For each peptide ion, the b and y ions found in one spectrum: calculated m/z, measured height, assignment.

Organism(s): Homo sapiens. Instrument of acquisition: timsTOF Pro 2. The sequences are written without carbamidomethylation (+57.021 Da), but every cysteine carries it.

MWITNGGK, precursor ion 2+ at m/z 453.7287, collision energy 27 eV
261.156 529 y3
375.199 369 y4
476.246 780 y5
589.330 999 y6
760.345 189 b7
775.410 225 y7

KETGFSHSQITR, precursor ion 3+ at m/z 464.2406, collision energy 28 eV
258.145 207 b2
259.158 444 y4++
371.204 501 y6++
389.251 380 y3
437.706 453 b8++
488.254 562 y8++
516.765 450 y9++
517.309 421 y4
558.278 131 b10++
563.282 556 b5
567.289 747 y10++
604.341 999 y5
631.810 405 y11++
650.314 440 b6
741.400 345 y6
787.373 313 b7
828.432 370 y7
874.405 259 b8
1032.522 236 y9

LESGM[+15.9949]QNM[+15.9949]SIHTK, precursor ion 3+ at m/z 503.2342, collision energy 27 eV
498.303 751 y4
561.258 533 y9++
585.336 365 y5
633.284 999 y11++
662.281 345 b6
697.806 817 y12++
732.371 380 y6
846.414 416 y7
974.472 669 y8

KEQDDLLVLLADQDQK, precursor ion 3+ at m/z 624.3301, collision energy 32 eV
501.230 740 b4
518.257 468 y4
633.284 622 y5
704.321 999 y6
729.341 405 b6
817.405 852 y7
842.425 559 b7
930.489 573 y8
941.494 573 b8
1029.557 601 y9
1054.578 671 b9
1596.812 426 b14

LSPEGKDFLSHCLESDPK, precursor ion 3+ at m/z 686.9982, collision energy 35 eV
686.322 723 b12++
688.351 874 y6
724.330 514 y12++
881.409 999 y15++
929.936 426 y16++

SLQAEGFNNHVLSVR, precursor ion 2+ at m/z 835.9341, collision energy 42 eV
274.187 570 y2
361.219 999 y3
400.219 661 b4
474.303 656 y4
529.262 631 b5
573.372 626 y5
586.283 474 b6
710.431 681 y6
824.474 515 y7
938.517 394 y8
961.437 303 b9
1085.585 767 y9
1098.496 252 b10
1142.607 459 y10
1197.565 177 b11
1271.649 772 y11
1470.745 469 y13